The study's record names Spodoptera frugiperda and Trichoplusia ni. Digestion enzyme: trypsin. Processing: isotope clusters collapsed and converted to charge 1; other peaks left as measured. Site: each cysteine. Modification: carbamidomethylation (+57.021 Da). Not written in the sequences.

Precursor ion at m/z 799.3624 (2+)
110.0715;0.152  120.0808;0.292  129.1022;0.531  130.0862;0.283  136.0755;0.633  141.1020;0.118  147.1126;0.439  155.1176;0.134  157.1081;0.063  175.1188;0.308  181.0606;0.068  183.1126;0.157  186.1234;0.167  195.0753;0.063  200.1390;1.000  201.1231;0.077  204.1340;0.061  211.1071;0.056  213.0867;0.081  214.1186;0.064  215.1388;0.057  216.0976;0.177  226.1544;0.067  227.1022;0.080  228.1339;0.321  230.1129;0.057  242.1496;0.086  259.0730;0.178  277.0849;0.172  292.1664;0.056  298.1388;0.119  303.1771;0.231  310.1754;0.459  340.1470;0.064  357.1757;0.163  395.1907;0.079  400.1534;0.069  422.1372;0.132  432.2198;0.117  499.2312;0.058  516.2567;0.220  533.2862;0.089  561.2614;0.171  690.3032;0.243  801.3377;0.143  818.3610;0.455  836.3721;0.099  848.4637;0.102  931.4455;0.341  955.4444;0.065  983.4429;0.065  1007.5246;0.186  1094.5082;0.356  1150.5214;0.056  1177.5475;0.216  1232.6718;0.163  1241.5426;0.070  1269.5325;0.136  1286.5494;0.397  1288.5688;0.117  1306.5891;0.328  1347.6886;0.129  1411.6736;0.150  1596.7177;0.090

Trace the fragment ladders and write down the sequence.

Given a precursor m/z of 799.3624 and a charge of 2+, the neutral mass equals 1596.710 Da.

y fragments, read from the C-terminus, starting with one water and one proton (19.018):
y1 175.1188: +156.1010 = R
y2 303.1771: +128.0583 = Q
y3 432.2198: +129.0427 = E
y4 561.2614: +129.0416 = E
y5 690.3032: +129.0418 = E
y6 818.3610: +128.0578 = Q
y7 931.4455: +113.0845 = L/I
y8 1094.5082: +163.0627 = Y
y9 1241.5426: +147.0344 = M(+15.99)
Delta mass, final y ion to intact peptide (MH+): 356.17 = a gap of unknown composition

b ladder as read from the N-terminus, with a proton (1.007) as the base:
b2 228.1339: +227.1266 = possibly A + R, or L/I + N, or Q + V (order not shown)
b3 357.1757: +129.0418 = E

Combined: [gap 227.1266]EM[+15.9949]YLQEEEQR. These steps give only the mass of each gap. L stands for leucine or isoleucine, which have the same mass.

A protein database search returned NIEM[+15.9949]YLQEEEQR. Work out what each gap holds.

Gap 227.1266 -> NI (227.127)
Calculated mass 1596.709 Da; observed 1596.710 Da.

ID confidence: almost certain, 99%
Fragment ions:
136.0755 → Imm-Y
157.1081 → y1-H2O+
175.1188 → y1+
200.1390 → a2+
211.1071 → b2-NH3+
228.1339 → b2+
303.1771 → y2+
340.1470 → b3-NH3+
357.1757 → b3+
432.2198 → y3+
561.2614 → y4+
690.3032 → y5+
801.3377 → y6-NH3+
818.3610 → y6+
931.4455 → y7+
1094.5082 → y8+
1177.5475 → y9-CH4SO+
1241.5426 → y9+
1306.5891 → y10-CH4SO+